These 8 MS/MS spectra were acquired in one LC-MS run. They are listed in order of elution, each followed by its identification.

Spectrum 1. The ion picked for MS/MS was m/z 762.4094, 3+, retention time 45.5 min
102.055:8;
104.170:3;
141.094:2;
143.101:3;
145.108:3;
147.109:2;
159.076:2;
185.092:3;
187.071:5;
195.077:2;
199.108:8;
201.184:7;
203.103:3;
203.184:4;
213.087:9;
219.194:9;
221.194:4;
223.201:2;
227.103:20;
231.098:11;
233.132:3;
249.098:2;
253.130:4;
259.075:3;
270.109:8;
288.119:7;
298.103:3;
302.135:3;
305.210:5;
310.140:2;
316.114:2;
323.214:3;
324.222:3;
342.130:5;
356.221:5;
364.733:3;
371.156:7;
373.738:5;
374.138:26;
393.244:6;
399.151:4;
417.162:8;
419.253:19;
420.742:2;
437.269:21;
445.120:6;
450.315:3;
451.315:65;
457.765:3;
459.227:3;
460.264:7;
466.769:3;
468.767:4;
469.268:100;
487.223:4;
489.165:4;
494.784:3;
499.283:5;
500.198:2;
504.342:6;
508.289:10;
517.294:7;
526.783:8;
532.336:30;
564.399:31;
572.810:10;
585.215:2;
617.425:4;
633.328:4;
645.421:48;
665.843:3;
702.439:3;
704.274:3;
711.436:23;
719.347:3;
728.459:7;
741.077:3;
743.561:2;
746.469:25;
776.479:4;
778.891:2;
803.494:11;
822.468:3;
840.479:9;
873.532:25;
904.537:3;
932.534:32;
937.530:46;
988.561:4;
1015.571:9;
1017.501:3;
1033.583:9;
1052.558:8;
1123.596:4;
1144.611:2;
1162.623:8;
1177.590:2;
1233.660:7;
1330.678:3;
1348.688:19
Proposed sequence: [iTRAQ8plex]-NLLTGETEADPEM[Oxidation]IK[iTRAQ8plex] - very high
Matched intensity: 82%
Interpreted peaks:
102.055  imm(E)
159.076  int. TG
185.092  int. DP-CO
187.071  int. GE
199.108  int. PE-CO
203.103  int. ET-CO
213.087  int. DP
227.103  int. PE
231.098  int. ET
270.109  int. TGE-H2O
288.119  int. TGE
298.103  int. EAD-H2O
302.135  int. TEA
305.210  cleaved tag
316.114  int. EAD
324.222  y3-CH4SO²⁺
342.130  int. DPE
356.221  y3²⁺
374.138  int. PEM[Oxidation]
417.162  int. GETE
419.253  b1
420.742  y4²⁺
437.269  y5-CH4SO²⁺
451.315  y1
460.264  y5-H2O²⁺
469.268  y5²⁺
487.223  int. PEM[Oxidation]I
489.165  int. DPEM[Oxidation]
494.784  y6-CH4SO²⁺
504.342  a2
526.783  y6²⁺
532.336  b2
564.399  y2
617.425  a3
645.421  b3
711.436  y3
728.459  b4-H2O
741.077  precursor-CH4SO³⁺
746.469  b4
776.479  y4-CH4SO
803.494  b5
822.468  y4-H2O
840.479  y4
873.532  y5-CH4SO
904.537  a6
932.534  b6
937.530  y5
988.561  y6-CH4SO
1015.571  b7-H2O
1033.583  b7
1052.558  y6
1123.596  y7
1144.611  b8-H2O
1162.623  b8
1233.660  b9
1330.678  b10-H2O
1348.688  b10

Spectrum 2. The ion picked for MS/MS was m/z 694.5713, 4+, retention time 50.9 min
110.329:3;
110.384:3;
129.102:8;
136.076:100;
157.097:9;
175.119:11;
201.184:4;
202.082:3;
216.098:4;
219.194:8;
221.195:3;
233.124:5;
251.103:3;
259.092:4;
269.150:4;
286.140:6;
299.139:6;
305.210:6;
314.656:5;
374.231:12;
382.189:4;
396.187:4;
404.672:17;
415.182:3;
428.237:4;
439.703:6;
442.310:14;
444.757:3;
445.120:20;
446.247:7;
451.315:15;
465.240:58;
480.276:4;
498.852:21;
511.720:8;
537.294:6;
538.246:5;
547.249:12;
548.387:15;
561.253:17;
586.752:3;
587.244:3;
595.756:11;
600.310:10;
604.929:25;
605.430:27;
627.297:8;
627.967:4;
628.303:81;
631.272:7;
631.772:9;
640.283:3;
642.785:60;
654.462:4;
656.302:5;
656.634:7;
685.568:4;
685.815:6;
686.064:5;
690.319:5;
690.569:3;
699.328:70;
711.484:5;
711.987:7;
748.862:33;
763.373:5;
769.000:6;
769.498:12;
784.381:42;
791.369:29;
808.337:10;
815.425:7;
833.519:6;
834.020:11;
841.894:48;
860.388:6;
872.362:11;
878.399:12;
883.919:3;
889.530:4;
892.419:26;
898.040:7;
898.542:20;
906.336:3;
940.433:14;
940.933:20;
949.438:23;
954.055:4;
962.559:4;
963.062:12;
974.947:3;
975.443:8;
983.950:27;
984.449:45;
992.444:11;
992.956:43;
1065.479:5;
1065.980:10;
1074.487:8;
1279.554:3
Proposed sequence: [iTRAQ8plex]-C[Carbamidomethyl]YYSNTDAVIYVVDSC[Carbamidomethyl]DRDR - very high
Matched intensity: 64%
Interpreted peaks:
136.076  imm(Y)
175.119  y1
202.082  int. SN
216.098  int. NT
251.103  int. YS
286.140  int. DAV
305.210  cleaved tag
404.672  y6²⁺
428.237  y3-H2O
446.247  y3
465.240  b1
511.720  y8²⁺
600.310  a2
628.303  b2
642.785  y10²⁺
690.319  precursor-NH3⁴⁺
690.569  precursor-NH3⁴⁺ 13C
699.328  y11²⁺
748.862  y12²⁺
763.373  a3
784.381  y13²⁺
791.369  b3
808.337  y6
841.894  y14²⁺
860.388  b4-H2O
878.399  b4
892.419  y15²⁺
906.336  y7-NH3
940.433  y16-H2O²⁺
940.933  y16-NH3²⁺
949.438  y16²⁺
983.950  y17-H2O²⁺
984.449  y17-NH3²⁺
992.444  b5
992.956  y17²⁺
1065.479  y18-H2O²⁺
1065.980  y18-NH3²⁺
1074.487  y18²⁺
1279.554  b8

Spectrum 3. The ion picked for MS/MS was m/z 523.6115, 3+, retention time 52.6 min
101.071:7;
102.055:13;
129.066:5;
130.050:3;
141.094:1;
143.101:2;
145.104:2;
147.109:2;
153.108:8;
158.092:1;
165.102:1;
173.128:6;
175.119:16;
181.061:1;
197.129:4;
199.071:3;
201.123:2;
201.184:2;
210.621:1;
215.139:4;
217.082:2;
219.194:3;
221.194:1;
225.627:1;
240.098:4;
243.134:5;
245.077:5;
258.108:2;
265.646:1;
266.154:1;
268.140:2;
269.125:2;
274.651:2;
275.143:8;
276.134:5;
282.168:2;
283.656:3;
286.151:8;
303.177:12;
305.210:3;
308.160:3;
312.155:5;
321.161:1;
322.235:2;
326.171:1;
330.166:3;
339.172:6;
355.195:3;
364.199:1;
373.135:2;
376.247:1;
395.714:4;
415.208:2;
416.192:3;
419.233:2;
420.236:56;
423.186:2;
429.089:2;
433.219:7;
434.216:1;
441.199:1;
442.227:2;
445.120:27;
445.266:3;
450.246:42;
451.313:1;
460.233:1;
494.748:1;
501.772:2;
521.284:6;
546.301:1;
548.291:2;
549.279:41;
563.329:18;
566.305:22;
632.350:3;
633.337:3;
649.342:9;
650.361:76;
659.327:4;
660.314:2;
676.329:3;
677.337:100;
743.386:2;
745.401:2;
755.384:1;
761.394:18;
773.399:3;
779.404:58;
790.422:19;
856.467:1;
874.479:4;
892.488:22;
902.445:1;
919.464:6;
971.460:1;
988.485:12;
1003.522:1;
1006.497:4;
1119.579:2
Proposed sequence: [iTRAQ8plex]-DEQLESLFQR - very high
Matched intensity: 79%
Interpreted peaks:
101.071  imm(Q)
102.055  imm(E)
158.092  y1-NH3
173.128  int. SL-CO
175.119  y1
199.071  int. ES-H2O
201.123  int. SL
215.139  int. LE-CO
217.082  int. ES
225.627  y3²⁺
240.098  int. EQ-H2O
243.134  int. LE
258.108  int. EQ
276.134  int. FQ
282.168  y4²⁺
286.151  y2-NH3
303.177  y2
305.210  cleaved tag
312.155  int. LES-H2O
330.166  int. LES
420.236  b1
433.219  y3-NH3
434.216  y3-NH3 13C
450.246  y3
501.772  y8-H2O²⁺
521.284  a2
546.301  y4-NH3
549.279  b2
563.329  y4
632.350  y5-H2O
633.337  y5-NH3
649.342  a3
650.361  y5
659.327  b3-H2O
660.314  b3-NH3
677.337  b3
761.394  y6-H2O
773.399  b4-NH3
779.404  y6
790.422  b4
874.479  y7-H2O
892.488  y7
902.445  b5-NH3
919.464  b5
988.485  b6-H2O
1003.522  y8-NH3
1006.497  b6
1119.579  b7

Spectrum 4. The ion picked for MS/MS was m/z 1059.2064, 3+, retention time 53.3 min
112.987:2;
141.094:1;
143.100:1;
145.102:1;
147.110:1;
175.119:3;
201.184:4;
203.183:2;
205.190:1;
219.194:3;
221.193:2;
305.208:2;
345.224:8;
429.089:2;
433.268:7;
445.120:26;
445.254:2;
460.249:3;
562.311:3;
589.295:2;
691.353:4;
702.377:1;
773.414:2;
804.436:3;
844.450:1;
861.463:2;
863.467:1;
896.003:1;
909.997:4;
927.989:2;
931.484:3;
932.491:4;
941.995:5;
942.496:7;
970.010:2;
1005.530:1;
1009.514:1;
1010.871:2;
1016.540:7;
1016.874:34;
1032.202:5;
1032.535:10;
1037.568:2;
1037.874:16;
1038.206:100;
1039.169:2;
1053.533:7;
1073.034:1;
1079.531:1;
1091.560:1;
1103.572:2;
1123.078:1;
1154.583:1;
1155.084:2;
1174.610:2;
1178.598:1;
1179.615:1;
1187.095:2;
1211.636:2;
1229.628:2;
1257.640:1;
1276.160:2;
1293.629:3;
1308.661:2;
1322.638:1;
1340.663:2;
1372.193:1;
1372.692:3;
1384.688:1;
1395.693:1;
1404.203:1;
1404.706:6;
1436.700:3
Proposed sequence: [iTRAQ8plex]-QEELGAM[Oxidation]VDK[iTRAQ8plex]EM[Oxidation]AATSAAIEDAVR - very high
Matched intensity: 34%
Interpreted peaks:
175.119  y1
305.208  cleaved tag
345.224  y3
433.268  b1
460.249  y4
562.311  b2
589.295  y5
691.353  b3
702.377  y6
773.414  y7
804.436  b4
844.450  y8
861.463  b5
863.467  b10²⁺
909.997  y15-CH4SO²⁺
927.989  b11²⁺
931.484  y9
932.491  b6
941.995  y15²⁺
942.496  y15²⁺ 13C
1032.535  y10
1037.874  precursor-CH4SO³⁺
1053.533  precursor-NH3³⁺
1079.531  b7
1103.572  y11
1123.078  b15²⁺
1174.610  y12
1178.598  b8
1179.615  b8 13C
1229.628  b9-CH4SO
1257.640  y13-CH4SO
1293.629  b9
1372.193  y23²⁺
1372.692  y23²⁺ 13C

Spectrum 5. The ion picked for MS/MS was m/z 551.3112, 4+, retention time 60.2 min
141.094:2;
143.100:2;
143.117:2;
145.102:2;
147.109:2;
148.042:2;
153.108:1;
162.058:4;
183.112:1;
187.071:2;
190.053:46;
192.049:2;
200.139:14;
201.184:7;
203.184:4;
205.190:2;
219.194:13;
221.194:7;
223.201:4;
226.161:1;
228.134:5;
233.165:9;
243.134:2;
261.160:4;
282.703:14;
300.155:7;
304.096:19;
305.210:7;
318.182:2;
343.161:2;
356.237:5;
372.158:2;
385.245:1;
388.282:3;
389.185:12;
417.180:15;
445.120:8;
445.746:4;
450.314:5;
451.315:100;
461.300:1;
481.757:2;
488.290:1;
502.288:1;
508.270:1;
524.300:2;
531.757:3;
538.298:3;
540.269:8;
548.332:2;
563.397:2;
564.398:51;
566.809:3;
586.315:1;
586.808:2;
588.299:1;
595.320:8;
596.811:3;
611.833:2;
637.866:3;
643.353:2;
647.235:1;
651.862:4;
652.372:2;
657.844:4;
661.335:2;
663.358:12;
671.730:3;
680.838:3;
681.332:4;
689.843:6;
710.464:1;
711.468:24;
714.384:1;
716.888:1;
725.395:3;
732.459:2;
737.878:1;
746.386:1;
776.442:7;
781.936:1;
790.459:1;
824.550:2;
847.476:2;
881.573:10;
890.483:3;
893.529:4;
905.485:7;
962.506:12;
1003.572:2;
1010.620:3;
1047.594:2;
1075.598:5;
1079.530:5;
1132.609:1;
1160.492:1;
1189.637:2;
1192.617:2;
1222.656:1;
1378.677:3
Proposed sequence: [Acetyl]-M[Oxidation]NIDDK[iTRAQ8plex]LEGLFLK[iTRAQ8plex] - very high
Matched intensity: 72%
Interpreted peaks:
162.058  a1
187.071  int. EG
190.053  b1
200.139  int. NI-CO
226.161  y1²⁺
228.134  int. NI
233.165  int. LF-CO
243.134  int. LE
261.160  int. LF
282.703  y2²⁺
300.155  int. LEG
304.096  b2
305.210  cleaved tag
318.182  int. GLF
343.161  int. NID
356.237  y3²⁺
389.185  a3
417.180  b3
451.315  y1
531.757  b6-NH3²⁺
540.269  b6²⁺
548.332  int. DK[iTRAQ8plex]
564.398  y2
588.299  b7-NH3²⁺
596.811  b7²⁺
647.235  b5
661.335  b8²⁺
663.358  int. DDK[iTRAQ8plex]
671.730  y12³⁺
680.838  b9-H2O²⁺
681.332  b9-NH3²⁺
689.843  b9²⁺
711.468  y3
732.459  int. K[iTRAQ8plex]LEG
737.878  b10-NH3²⁺
746.386  b10²⁺
776.442  int. IDDK[iTRAQ8plex]
790.459  int. DK[iTRAQ8plex]LE
824.550  y4
881.573  y5
893.529  y10²⁺
1010.620  y6
1079.530  b6
1192.617  b7
1378.677  b9

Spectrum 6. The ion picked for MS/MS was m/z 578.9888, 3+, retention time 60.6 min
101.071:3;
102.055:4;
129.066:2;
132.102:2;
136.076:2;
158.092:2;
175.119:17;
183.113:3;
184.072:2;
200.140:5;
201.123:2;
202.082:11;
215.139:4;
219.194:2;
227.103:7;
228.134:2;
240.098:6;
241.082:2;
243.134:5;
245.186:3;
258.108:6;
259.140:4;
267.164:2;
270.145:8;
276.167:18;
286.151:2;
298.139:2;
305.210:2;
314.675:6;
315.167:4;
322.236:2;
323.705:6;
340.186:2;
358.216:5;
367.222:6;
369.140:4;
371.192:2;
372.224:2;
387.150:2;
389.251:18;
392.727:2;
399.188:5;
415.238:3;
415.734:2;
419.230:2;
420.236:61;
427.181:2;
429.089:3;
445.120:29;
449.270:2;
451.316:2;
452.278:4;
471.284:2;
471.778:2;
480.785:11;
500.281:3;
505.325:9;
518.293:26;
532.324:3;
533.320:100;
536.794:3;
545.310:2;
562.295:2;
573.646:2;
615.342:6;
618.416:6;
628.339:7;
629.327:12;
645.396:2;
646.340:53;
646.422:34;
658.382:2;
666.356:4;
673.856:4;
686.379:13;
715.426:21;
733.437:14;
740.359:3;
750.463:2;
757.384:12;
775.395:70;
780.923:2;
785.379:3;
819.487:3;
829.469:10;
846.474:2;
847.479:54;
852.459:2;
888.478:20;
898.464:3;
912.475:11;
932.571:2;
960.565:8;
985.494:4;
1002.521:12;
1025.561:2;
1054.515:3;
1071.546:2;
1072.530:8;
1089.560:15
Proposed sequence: [iTRAQ8plex]-DLLSNLEQEITR - very high
Matched intensity: 68%
Interpreted peaks:
101.071  imm(Q)
102.055  imm(E)
158.092  y1-NH3
175.119  y1
183.113  int. LS-H2O
184.072  int. SN-H2O
200.140  int. NL-CO
201.123  int. LS
202.082  int. SN
215.139  int. IT
228.134  int. NL
240.098  int. EQ-H2O
243.134  int. LE
258.108  int. EQ
259.140  y2-NH3
276.167  y2
305.210  cleaved tag
314.675  y5-H2O²⁺
315.167  y5-NH3²⁺
369.140  int. EQE-H2O
371.192  int. LEQ
372.224  y3-NH3
387.150  int. EQE
389.251  y3
420.236  b1
500.281  y4-H2O
505.325  a2
518.293  y4
533.320  b2
618.416  a3
628.339  y5-H2O
629.327  y5-NH3
715.426  b4-H2O
733.437  b4
757.384  y6-H2O
775.395  y6
819.487  a5
829.469  b5-H2O
847.479  b5
888.478  y7
932.571  a6
960.565  b6
985.494  y8-NH3
1002.521  y8
1071.546  y9-H2O
1072.530  y9-NH3
1089.560  y9

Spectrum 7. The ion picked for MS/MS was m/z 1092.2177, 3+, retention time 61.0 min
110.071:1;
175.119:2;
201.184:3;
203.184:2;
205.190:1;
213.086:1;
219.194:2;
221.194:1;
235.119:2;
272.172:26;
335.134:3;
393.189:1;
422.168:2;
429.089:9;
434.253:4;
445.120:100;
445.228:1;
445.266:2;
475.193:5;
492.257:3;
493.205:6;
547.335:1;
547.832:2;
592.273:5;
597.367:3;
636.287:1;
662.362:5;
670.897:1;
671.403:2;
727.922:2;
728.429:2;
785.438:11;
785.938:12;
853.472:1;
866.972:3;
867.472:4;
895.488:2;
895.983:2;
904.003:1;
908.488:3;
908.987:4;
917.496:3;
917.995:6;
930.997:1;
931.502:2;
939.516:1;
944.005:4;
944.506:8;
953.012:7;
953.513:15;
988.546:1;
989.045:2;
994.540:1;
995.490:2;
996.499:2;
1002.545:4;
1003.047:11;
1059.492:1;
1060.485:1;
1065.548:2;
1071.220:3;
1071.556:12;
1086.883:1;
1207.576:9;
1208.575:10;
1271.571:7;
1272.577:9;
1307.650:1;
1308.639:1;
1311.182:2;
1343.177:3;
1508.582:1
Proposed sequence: [iTRAQ8plex]-ELDK[iTRAQ8plex]VFNDYTAVPDLYFENAM[Oxidation]R - very high
Matched intensity: 40%
Interpreted peaks:
175.119  y1
393.189  y3
434.253  b1
547.335  b2
547.832  b4²⁺
597.367  b5²⁺
636.287  y5
662.362  b3
670.897  b6²⁺
671.403  b6²⁺ 13C
727.922  b7²⁺
728.429  b7²⁺ 13C
785.438  b8²⁺
785.938  b8²⁺ 13C
866.972  b9²⁺
867.472  b9²⁺ 13C
908.488  b10-H2O²⁺
908.987  b10-NH3²⁺
917.496  b10²⁺
917.995  b10²⁺ 13C
944.005  b11-H2O²⁺
944.506  b11-NH3²⁺
953.012  b11²⁺
953.513  b11²⁺ 13C
995.490  y8-CH4SO
1002.545  b12²⁺
1059.492  y8
1060.485  y8 13C
1207.576  y10-CH4SO
1208.575  y10-CH4SO 13C
1271.571  y10
1272.577  y10 13C
1311.182  b17-H2O²⁺

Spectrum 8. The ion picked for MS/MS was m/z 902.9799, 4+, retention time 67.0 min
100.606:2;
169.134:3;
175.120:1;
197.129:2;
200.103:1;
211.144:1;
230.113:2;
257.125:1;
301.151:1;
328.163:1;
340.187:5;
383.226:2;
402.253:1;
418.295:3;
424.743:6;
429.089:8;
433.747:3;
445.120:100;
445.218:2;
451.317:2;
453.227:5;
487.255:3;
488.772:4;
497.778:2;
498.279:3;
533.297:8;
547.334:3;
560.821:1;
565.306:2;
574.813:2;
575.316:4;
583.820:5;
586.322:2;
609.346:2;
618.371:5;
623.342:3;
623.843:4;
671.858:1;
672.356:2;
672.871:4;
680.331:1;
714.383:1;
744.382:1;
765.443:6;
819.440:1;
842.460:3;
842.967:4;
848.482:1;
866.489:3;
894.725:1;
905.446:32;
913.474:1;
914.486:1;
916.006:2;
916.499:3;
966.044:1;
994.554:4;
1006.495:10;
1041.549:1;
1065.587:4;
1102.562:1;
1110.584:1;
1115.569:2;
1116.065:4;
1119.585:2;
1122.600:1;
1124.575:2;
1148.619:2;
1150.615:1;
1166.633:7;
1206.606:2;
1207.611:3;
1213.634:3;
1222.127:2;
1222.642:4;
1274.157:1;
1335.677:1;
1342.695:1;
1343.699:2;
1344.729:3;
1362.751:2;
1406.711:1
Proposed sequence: [iTRAQ8plex]-LEAFTQATPVPLEFVQQAQSLTPQDYNLR - very high
Matched intensity: 38%
Interpreted peaks:
175.120  y1
301.151  int. TQA
328.163  int. QQA
340.187  int. PLE
418.295  b1
453.227  y7²⁺
487.255  int. PLEF
547.334  b2
565.306  y4
586.322  int. PLEFV
618.371  b3
680.331  y5
714.383  int. PLEFVQ
765.443  b4
848.482  b5-H2O
866.489  b5
905.446  y7
994.554  b6
1006.495  y8
1065.587  b7
1102.562  y9-NH3
1115.569  y19-NH3²⁺
1116.065  y19-NH3²⁺ 13C
1119.585  y9
1148.619  b8-H2O
1166.633  b8
1206.606  y10
1207.611  y10 13C
1213.634  y21-NH3²⁺
1222.127  y21²⁺
1222.642  y21²⁺ 13C
1344.729  b10-H2O
1362.751  b10

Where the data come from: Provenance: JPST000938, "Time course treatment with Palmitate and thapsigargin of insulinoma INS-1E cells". The sample was sourced from Rattus rattus. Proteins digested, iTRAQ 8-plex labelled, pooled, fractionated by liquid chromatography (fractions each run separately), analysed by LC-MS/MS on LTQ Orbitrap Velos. Recorded for this sample: material: INS-1E insulinoma cells; strain: INS-1E. Protease used: trypsin. The peptide ions were fragmented by HCD; the mass spectrometer was LTQ Orbitrap Velos.